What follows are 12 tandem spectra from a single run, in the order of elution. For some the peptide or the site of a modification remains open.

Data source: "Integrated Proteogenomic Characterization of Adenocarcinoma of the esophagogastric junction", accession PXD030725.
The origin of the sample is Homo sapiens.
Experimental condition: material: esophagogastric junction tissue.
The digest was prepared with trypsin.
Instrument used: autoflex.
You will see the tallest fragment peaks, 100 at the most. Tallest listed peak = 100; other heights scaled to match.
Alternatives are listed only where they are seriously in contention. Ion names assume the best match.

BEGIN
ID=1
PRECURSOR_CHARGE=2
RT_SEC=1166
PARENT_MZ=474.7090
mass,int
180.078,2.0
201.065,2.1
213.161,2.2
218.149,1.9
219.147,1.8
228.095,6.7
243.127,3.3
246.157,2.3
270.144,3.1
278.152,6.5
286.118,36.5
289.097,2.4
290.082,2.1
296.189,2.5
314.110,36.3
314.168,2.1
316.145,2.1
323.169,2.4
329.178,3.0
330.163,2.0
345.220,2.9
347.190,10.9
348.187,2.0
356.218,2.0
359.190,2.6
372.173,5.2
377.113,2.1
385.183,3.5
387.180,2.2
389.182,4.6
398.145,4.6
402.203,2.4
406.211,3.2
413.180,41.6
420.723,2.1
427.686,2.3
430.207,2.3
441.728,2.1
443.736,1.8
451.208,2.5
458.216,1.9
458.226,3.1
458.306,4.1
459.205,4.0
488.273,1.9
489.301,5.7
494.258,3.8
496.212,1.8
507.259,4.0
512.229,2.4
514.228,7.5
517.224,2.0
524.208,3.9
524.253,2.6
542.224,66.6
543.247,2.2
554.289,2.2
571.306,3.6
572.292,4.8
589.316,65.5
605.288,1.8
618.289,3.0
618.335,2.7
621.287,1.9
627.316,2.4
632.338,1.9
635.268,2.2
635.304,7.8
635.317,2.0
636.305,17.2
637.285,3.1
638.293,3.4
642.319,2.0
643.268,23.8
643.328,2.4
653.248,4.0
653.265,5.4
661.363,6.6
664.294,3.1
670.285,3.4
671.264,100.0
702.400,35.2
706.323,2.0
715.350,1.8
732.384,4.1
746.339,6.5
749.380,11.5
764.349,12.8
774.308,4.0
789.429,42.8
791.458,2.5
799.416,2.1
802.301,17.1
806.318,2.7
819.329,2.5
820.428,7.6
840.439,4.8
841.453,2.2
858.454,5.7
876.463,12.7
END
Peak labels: no assignments
ID: none found
Seems to contain ions of: ASSLIEEAK/2 at m/z 474.25, with y2 218.149, y3 347.190, b4 359.190, y5 589.316, y6 702.400, y8 876.463

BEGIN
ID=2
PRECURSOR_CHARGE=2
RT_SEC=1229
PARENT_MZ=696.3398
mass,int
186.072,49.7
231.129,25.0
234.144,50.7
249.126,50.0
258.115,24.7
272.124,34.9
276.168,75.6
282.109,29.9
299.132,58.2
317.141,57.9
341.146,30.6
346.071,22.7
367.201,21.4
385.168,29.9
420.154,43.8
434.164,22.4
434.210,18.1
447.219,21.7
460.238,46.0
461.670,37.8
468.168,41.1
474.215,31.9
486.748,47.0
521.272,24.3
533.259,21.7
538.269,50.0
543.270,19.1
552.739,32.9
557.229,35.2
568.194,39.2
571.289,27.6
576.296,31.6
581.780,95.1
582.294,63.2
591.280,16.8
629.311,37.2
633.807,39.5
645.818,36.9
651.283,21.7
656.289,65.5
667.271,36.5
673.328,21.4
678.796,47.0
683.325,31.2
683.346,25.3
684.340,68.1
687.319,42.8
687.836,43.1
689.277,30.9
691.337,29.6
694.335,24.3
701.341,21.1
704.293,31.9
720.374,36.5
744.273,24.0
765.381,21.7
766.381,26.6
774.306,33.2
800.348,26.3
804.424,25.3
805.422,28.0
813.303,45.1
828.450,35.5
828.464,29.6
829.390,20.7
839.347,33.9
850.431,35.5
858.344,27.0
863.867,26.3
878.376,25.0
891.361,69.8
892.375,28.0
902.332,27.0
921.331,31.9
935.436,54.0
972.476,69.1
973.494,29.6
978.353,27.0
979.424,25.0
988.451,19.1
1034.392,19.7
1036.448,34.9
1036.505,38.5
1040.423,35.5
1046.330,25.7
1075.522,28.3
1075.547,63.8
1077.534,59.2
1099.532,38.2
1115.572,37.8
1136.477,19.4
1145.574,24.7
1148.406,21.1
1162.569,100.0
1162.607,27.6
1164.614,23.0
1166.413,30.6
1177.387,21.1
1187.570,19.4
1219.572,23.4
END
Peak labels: no assignments
ID: unknown

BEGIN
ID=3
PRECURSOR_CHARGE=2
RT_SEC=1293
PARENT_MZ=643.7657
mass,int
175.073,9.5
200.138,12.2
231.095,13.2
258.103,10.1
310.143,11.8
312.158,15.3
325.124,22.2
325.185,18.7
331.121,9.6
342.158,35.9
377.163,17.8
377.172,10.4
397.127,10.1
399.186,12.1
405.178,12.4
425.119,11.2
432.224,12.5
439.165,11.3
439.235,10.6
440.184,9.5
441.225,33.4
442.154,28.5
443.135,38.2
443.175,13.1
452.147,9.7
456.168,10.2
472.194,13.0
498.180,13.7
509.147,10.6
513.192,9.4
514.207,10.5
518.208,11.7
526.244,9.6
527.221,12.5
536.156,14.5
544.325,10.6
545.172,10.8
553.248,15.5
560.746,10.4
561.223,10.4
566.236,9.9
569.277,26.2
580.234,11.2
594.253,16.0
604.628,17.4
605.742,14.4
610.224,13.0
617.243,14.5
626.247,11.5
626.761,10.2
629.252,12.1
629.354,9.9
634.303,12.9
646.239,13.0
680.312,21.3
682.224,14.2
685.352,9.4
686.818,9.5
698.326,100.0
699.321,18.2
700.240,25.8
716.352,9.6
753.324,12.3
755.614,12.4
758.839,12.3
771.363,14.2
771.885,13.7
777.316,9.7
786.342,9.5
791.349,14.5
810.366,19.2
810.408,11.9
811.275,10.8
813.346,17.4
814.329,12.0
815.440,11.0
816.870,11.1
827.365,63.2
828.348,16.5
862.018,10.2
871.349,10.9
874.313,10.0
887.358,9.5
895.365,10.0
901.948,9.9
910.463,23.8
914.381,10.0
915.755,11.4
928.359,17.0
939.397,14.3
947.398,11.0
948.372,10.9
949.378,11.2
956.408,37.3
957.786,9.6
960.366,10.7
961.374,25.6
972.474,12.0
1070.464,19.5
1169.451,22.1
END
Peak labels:
331.121	b3
442.154	b4-H2O
443.135	b4-NH3
527.221	y8-NH3^2
827.365	y6
895.365	b7
939.397	y7-NH3
956.408	y7
1070.464	y8
ID: [Acetyl]-SSNEC[Carbamidomethyl]FKC[Carbamidomethyl]GR (25%)

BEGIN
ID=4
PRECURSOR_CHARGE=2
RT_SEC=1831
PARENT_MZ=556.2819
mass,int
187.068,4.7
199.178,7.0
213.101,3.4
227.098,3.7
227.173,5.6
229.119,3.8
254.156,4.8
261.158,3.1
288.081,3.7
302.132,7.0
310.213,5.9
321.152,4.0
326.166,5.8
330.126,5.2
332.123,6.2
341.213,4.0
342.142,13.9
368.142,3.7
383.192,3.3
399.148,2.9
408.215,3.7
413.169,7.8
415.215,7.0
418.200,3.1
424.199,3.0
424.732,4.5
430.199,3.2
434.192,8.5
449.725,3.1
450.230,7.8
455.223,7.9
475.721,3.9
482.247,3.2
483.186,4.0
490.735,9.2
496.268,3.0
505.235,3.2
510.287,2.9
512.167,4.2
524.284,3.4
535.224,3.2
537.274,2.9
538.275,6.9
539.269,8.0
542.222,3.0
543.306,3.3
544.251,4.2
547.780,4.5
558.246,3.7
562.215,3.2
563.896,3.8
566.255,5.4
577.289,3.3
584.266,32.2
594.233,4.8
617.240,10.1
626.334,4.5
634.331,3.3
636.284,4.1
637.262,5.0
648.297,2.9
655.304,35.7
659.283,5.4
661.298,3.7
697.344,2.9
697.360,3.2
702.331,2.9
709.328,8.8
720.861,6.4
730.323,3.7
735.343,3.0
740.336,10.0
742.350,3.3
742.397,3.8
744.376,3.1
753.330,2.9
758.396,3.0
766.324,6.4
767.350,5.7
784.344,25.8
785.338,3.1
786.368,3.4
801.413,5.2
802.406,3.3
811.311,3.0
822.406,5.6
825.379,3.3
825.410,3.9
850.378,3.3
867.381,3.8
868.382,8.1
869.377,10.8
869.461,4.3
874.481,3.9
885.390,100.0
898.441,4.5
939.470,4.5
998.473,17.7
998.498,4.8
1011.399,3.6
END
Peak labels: no assignments
ID: unknown

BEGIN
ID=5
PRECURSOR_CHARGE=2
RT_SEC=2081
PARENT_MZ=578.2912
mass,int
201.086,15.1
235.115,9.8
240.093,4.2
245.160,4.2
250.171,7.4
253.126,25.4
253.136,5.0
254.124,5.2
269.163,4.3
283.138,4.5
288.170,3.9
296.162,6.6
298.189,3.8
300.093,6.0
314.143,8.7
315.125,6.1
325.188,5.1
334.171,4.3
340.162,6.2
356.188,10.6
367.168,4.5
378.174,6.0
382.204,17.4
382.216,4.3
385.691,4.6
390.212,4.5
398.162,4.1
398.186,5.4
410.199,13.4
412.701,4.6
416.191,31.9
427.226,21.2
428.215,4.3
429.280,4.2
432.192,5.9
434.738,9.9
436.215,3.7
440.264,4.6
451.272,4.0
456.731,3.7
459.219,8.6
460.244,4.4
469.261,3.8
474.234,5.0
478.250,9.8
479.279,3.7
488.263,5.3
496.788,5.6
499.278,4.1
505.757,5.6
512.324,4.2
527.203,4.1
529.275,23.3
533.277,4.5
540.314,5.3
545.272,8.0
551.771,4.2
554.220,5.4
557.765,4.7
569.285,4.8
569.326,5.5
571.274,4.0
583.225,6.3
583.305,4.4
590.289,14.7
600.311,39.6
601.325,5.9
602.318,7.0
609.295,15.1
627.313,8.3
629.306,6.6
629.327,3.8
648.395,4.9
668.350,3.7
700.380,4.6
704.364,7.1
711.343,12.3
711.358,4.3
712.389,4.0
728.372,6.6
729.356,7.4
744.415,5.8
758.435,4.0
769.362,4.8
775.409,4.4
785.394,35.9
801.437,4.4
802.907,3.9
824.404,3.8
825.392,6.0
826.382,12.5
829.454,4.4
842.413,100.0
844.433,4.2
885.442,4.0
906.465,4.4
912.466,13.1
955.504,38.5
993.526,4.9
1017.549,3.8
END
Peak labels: no assignments
ID: not identified

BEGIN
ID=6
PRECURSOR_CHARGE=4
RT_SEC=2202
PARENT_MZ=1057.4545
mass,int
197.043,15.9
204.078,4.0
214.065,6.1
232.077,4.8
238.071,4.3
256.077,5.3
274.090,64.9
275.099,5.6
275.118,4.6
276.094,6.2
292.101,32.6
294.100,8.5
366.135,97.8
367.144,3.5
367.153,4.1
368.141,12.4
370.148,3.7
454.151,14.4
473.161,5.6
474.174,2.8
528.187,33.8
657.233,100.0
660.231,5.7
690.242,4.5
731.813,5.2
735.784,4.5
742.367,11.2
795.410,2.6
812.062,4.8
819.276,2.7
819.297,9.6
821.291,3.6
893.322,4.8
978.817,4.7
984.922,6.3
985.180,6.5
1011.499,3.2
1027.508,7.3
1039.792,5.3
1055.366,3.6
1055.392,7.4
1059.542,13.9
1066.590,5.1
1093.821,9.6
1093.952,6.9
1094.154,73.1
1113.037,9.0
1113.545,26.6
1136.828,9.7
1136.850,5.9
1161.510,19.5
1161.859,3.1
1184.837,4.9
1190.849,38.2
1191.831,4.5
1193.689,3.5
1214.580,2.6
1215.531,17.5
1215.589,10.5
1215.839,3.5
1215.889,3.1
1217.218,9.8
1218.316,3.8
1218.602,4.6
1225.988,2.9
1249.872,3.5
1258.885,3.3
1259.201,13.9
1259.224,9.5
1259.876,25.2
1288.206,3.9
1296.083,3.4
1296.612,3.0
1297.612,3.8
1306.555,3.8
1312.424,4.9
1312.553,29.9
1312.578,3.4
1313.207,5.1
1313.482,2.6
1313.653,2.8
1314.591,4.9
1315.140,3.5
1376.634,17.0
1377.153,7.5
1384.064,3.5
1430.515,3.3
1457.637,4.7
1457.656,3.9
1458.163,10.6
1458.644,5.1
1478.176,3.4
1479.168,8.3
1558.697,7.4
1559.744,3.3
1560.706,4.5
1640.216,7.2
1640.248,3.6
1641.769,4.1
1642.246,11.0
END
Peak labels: no assignments
ID: no peptide assigned

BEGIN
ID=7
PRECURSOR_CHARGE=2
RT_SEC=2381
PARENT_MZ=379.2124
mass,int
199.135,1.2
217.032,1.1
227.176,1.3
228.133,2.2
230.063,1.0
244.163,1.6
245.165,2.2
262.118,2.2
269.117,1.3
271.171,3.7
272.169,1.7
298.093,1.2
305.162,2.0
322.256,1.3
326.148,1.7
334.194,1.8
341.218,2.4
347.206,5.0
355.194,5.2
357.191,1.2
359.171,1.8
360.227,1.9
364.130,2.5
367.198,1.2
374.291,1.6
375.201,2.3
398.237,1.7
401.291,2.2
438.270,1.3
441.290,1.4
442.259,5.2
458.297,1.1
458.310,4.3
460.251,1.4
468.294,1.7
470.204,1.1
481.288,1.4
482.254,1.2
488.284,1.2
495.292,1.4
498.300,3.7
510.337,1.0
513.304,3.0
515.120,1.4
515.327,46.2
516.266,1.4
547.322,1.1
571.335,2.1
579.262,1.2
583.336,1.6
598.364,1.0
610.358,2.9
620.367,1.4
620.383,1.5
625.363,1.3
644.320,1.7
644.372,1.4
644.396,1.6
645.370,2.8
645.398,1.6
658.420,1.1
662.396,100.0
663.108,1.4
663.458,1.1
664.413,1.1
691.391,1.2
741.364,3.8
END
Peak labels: no assignments
ID: no confident match

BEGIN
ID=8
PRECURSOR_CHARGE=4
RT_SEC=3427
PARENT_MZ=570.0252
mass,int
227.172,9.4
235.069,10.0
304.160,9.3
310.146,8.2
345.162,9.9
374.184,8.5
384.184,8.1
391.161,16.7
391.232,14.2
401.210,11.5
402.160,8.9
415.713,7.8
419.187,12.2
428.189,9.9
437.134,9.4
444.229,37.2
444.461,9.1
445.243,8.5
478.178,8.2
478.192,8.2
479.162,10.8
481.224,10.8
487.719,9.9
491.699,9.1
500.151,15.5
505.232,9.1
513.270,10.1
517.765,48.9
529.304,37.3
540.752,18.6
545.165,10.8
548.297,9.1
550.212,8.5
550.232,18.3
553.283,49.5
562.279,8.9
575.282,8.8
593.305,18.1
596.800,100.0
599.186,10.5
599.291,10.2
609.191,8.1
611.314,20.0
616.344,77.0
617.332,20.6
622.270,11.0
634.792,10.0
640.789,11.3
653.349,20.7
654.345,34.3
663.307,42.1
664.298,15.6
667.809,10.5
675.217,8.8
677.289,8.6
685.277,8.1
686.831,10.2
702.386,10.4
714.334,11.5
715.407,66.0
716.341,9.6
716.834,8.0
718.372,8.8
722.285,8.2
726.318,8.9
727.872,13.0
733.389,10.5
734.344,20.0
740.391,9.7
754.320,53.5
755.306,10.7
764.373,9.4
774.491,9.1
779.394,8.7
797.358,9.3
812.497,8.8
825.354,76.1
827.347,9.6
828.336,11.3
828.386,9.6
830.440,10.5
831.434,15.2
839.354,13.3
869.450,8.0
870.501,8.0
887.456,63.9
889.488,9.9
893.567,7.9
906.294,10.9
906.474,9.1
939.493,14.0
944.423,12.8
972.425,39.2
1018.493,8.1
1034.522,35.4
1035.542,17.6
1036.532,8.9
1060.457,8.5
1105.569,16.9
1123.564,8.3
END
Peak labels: no assignments
ID: unknown

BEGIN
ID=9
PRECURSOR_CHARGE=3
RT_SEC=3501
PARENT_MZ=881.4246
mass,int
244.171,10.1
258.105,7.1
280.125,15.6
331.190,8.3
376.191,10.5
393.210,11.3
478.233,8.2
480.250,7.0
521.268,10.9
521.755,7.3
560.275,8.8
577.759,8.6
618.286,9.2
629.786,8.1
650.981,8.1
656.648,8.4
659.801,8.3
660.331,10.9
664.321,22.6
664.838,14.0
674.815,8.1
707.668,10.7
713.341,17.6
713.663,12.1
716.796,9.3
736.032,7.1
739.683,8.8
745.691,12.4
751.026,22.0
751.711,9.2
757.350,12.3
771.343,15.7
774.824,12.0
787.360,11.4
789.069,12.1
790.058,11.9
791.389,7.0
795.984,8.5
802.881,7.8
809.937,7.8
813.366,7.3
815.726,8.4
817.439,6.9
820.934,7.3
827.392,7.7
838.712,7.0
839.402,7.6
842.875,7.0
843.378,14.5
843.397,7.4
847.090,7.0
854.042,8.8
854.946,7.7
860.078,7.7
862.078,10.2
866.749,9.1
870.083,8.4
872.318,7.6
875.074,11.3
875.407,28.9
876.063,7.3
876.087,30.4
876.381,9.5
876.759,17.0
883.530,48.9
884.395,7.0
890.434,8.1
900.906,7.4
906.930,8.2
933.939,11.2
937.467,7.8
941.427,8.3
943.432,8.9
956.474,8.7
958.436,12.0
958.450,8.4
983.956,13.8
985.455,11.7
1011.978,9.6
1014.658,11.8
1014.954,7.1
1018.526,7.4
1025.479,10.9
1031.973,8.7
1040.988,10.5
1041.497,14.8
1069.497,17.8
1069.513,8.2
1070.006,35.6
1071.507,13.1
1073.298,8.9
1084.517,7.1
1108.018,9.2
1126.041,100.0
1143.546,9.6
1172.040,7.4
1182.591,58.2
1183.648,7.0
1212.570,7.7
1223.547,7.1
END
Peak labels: no assignments
ID: none found

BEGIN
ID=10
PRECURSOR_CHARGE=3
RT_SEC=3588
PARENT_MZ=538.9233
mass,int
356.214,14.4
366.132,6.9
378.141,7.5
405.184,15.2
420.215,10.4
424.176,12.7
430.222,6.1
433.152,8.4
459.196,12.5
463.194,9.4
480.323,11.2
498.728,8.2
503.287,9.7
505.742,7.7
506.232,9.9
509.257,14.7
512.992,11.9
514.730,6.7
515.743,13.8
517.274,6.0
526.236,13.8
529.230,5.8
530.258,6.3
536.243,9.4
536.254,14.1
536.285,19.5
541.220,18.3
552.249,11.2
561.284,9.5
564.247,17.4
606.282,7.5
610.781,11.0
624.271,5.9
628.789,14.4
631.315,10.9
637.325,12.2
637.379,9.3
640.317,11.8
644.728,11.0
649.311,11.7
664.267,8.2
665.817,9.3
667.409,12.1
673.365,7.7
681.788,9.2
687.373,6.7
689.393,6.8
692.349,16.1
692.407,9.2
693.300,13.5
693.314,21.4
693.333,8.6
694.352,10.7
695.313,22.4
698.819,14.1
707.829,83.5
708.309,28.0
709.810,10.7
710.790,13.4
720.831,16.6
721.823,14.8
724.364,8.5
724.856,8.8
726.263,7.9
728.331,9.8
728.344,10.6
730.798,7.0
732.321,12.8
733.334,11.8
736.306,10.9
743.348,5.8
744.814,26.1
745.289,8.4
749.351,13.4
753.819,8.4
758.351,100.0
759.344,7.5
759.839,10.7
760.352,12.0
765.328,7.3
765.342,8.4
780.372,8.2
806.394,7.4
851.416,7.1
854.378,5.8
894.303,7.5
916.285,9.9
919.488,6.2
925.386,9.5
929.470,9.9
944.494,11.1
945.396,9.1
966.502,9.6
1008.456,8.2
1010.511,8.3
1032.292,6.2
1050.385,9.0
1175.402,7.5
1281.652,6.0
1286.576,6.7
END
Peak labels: no assignments
ID: not identified

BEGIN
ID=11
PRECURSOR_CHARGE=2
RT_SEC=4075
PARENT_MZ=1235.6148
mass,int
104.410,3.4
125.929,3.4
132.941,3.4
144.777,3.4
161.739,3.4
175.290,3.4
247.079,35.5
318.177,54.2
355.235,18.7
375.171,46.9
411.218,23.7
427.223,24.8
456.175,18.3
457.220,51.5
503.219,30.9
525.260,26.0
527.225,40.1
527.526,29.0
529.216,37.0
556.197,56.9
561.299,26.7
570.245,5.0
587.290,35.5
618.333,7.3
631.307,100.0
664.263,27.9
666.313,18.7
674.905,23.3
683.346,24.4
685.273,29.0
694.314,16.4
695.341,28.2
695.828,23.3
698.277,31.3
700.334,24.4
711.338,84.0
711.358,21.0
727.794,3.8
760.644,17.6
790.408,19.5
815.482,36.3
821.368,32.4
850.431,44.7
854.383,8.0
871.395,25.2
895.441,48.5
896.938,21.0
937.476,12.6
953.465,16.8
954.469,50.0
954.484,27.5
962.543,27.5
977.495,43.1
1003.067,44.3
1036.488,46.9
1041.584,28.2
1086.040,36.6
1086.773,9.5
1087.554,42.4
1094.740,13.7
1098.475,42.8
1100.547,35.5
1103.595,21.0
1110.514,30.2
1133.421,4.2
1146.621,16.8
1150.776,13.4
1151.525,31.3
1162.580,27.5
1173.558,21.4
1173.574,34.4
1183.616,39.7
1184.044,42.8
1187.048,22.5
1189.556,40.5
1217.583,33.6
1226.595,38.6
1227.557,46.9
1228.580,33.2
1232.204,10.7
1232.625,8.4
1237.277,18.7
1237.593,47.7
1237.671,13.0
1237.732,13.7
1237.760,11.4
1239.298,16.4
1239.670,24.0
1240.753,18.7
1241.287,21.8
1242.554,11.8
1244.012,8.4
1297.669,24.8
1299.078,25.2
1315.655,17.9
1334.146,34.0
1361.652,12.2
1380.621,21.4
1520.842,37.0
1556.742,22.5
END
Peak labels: no assignments
ID: unknown

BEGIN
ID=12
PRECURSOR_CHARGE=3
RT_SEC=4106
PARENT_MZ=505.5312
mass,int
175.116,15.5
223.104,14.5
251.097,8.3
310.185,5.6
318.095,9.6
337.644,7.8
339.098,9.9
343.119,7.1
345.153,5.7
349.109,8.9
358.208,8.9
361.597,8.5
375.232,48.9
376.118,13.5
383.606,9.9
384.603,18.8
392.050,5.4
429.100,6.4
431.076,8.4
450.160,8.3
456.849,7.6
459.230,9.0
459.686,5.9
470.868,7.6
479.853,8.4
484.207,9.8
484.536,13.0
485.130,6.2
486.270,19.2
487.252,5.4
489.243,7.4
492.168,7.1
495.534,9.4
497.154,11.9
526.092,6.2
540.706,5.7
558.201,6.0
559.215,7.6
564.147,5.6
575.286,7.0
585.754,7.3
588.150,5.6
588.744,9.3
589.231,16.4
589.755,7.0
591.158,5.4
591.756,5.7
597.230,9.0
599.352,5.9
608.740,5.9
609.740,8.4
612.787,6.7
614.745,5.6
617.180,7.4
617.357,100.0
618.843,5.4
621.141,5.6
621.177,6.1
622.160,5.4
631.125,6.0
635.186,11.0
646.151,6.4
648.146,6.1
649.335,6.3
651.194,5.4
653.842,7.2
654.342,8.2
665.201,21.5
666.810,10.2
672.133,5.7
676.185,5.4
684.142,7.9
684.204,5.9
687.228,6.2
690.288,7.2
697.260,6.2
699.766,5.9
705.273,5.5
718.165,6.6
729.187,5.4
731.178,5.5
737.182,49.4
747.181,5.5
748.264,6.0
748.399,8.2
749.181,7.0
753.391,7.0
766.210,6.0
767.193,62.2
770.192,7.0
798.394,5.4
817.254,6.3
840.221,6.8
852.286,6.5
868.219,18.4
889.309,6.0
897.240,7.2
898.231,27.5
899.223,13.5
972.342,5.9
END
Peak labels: no assignments
ID: unassigned